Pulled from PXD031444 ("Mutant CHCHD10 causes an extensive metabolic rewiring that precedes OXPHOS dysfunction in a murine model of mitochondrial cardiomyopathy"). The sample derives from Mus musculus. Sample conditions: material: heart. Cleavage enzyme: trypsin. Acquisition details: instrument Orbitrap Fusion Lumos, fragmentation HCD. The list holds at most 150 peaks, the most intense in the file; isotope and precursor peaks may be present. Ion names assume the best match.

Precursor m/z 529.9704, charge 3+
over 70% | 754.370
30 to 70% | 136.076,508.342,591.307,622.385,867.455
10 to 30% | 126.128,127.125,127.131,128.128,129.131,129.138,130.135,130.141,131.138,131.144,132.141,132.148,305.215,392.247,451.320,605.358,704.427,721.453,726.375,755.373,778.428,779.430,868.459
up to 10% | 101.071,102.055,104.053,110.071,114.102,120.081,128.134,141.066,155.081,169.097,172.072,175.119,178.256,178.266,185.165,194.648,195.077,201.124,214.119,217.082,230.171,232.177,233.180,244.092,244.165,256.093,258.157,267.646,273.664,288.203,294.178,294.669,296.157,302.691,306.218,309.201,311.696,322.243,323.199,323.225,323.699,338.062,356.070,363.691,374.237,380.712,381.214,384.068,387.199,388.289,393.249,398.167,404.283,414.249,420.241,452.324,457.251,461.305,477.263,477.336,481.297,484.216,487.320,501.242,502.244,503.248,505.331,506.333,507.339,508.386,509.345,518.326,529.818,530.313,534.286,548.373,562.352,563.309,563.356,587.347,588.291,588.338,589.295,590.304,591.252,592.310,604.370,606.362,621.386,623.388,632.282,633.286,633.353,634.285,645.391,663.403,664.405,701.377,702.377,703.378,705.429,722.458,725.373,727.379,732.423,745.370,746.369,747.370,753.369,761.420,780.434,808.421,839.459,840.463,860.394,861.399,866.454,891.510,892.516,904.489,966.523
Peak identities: y1 +K[TMTpro] = 451.320; y2 +G = 508.342; y3 +N = 622.385; y3(2+) = 311.696; y4 +V = 721.453; b1 +[TMTpro]-D = 420.241; b2 +G = 477.263; b3 +G = 534.286; b4 +G = 591.307; b5 +Y = 754.370; b6 +I = 867.455; b7 +V = 966.523; y3-NH3 = 605.358; y4-NH3 = 704.427; a1 = 392.247; a4 = 563.309; a5 = 726.375; a6 = 839.459; NG internal = 172.072; VN internal = 214.119; imm. Y = 136.076; cleaved tag = 305.215; reporter ion = 126.128; reporter ion = 127.125; reporter ion = 127.131; reporter ion = 128.128; reporter ion = 128.134; reporter ion = 129.131; reporter ion = 129.138; reporter ion = 130.135; reporter ion = 130.141; reporter ion = 131.138; reporter ion = 131.144; reporter ion = 132.141; reporter ion = 132.148; cleaved tag+i = 306.218; a1+i = 393.249; y1+i = 452.324; y2+i = 509.345; b4+i = 592.310; y3-NH3+i = 606.362; y3+i = 623.388; y4-NH3+i = 705.429; y4+i = 722.458; a5+i = 727.379; b5+i = 755.373; a6+i = 840.463; b6+i = 868.459
Match: [TMTpro]-DGGGYIVNGK[TMTpro]
Certainty: high, 99%
Other contenders: -
Modified residues: a TMTpro tag on the N-terminus and a TMTpro tag on K10 | Molecular formula: C58[13C]14H116N14[15N]4O21 | Theoretical neutral mass: 1586.8914 Da | Intensity explained: 71% | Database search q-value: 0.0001 | From protein: Acyl-CoA dehydrogenase family member 11 (Acad11, Q80XL6) | Position in protein: 525-534 | Protein's organism: Mus musculus | Order not shown by the fragments: none